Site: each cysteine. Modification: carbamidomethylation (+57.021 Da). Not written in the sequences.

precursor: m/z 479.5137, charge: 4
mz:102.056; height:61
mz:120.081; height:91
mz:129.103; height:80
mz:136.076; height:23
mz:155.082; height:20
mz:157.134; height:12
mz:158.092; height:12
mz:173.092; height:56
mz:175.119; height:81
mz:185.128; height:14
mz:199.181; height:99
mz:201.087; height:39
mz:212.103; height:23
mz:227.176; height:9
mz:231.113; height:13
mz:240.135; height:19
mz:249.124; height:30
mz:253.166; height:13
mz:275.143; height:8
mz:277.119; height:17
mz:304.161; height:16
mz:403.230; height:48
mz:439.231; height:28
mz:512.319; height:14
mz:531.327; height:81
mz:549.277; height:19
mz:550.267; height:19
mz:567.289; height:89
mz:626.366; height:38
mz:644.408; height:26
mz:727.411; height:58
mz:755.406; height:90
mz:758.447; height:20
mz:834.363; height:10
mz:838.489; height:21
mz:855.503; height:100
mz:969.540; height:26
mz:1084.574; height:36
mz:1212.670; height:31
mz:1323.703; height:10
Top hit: LIAEFEKDNPNIKVER, probability 0.99
Modified residues: none; Molecular formula: C85H139N23O27; Calculated mass: 1914.0211 Da; Cleavages seen: 11 of 15; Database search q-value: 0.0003; Protein match: ABC transporter substrate-binding protein (HMPREF9195_00521, A0AA87NSU5); Location: 50-65; Measured neutral mass: 1914.026 Da
Annotation: [(175.119, "y_1"), (304.161, "y_2"), (403.230, "y_3"), (531.327, "y_4"), (644.408, "y_5"), (758.447, "y_6"), (855.503, "y_7"), (969.540, "y_8"), (1084.574, "y_9"), (1212.670, "y_10"), (227.176, "b_2"), (158.092, "y_1-NH3"), (1323.703, "y_11-H2O"), (199.181, "a_2"), (157.134, "internal-IA-CO"), (173.092, "internal-AE-CO"), (185.128, "internal-IA"), (201.087, "internal-AE"), (212.103, "internal-NP"), (249.124, "internal-EF-CO"), (277.119, "internal-EF"), (439.231, "internal-NPNI"), (102.056, "immonium E"), (120.081, "immonium F")]

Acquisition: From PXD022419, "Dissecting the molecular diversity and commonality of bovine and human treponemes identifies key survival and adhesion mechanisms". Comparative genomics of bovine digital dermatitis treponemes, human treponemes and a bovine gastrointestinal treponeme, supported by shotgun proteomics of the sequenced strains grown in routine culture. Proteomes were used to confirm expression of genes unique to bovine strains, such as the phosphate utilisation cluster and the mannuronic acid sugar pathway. The peptides come from proteins digested with trypsin. Acquired on Q Exactive.